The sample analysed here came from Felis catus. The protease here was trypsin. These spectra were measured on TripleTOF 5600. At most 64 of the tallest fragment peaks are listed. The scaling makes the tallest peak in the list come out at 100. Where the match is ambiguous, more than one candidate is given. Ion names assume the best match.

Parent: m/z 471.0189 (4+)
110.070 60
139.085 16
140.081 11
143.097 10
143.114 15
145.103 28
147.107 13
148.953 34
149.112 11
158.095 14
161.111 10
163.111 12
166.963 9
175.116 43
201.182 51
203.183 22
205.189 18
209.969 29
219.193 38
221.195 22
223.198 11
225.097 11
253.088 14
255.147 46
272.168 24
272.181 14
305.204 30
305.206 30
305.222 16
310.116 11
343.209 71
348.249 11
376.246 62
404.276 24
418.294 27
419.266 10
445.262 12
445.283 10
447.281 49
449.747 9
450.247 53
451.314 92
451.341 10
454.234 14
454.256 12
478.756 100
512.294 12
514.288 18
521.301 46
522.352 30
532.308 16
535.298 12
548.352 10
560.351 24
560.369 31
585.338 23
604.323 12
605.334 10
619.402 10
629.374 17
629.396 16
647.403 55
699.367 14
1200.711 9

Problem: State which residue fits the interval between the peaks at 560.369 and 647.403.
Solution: Observed difference: 87.034. Matching residue: serine (S). Residue mass: 87.032.

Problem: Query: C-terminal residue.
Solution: It is arginine (R).

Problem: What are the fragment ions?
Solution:
175.116 → y1
272.168 → y2
343.209 → y3
585.338 → y5
699.367 → y6
376.246 → b1
447.281 → b2
560.369 → b3
647.403 → b4
450.247 → b6++
478.756 → b7++
535.298 → b8++
158.095 → y1-NH3
255.147 → y2-NH3
454.234 → y4-H2O
629.396 → b4-H2O
348.249 → a1
619.402 → a4
225.097 → int. SH
110.070 → imm. H

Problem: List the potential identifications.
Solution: [+304.2054]-AALSHDGILNLEAPR - 0.99

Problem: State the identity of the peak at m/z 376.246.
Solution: m/z 376.246 = b1; the first residue (A), charge 1+.